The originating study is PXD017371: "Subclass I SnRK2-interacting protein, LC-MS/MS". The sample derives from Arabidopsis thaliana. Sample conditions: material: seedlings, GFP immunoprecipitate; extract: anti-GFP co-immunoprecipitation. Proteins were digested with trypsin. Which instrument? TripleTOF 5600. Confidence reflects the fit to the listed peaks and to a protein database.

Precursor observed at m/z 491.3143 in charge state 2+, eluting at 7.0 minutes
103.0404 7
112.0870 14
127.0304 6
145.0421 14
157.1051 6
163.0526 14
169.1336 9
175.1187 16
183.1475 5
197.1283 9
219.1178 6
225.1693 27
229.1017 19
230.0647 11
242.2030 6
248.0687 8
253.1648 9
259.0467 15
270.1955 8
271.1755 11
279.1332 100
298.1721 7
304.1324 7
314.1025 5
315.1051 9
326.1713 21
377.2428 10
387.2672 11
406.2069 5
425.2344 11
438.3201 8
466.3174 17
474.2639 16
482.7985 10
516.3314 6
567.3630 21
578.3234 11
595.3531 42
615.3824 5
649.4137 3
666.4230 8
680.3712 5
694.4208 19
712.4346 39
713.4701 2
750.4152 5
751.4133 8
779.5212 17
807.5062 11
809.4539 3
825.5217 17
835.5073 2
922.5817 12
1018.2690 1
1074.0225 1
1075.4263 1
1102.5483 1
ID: RLPVEVIR
Estimated confidence: almost certain
Lower-ranked matches: none
Mods: none
Calculated mass: 980.6131 Da
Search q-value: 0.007
Precursor neutral mass: 980.614 Da
Stretches of unproven order: none
Peak labels: y(1) 175.1187; y(3) 387.2672; y(5) 615.3824; y(6) 712.4346; y(7) 825.5217; b(2) 270.1955; b(4) 466.3174; b(5) 595.3531; b(6) 694.4208; b(7) 807.5062; y(2)-NH3 271.1755; b(2)-NH3 253.1648; b(5)-NH3 578.3234; a(4) 438.3201; a(5) 567.3630; parent-NH3++ 482.7985; internal PVE 326.1713; immonium R-NH3 112.0870